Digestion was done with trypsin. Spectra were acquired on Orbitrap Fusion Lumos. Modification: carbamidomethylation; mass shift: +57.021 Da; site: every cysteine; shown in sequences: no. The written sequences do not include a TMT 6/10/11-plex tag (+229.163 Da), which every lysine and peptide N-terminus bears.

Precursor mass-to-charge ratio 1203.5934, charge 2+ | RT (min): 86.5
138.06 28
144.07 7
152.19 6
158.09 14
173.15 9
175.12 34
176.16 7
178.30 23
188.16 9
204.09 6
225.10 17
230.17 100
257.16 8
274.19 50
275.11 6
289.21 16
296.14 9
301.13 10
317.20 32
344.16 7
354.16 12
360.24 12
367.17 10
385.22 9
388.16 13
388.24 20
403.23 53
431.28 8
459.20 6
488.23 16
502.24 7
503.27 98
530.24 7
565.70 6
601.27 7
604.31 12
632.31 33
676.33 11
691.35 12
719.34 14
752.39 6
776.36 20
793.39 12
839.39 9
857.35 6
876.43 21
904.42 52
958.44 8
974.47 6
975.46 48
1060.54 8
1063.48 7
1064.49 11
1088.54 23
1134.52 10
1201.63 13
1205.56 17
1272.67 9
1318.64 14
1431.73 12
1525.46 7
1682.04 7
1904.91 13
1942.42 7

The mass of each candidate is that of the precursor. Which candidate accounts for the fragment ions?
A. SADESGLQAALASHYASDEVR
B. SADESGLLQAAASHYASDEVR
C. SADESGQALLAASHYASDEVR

Best fit: C

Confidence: confident, 99%
Peak assignments: 230.17 cleaved tag, 503.27 b3, 403.23 y3, 904.42 b7, 274.19 y2, 975.46 b8, 175.12 y1, 632.31 b4, 317.20 b1, 1088.54 b9, 876.43 a7, 776.36 b6, 388.24 b2, 1205.56 y11, 225.10 int(SH), 289.21 a1, 719.34 b5, 1318.64 y12, 158.09 y1-NH3, 1201.63 b10, 388.16 int(SHY), 691.35 a5, 604.31 a4, 1431.73 y13, 360.24 a2, 676.33 y6, 367.17 int(AASH), 301.13 int(HY), 1134.52 y10, 296.14 int(ASH), 1272.67 b11, 839.39 y7, 385.22 y3-H2O, 257.16 y2-NH3, 1060.54 a9, 344.16 int(SGQA), 1063.48 y9, 459.20 int(ASHY)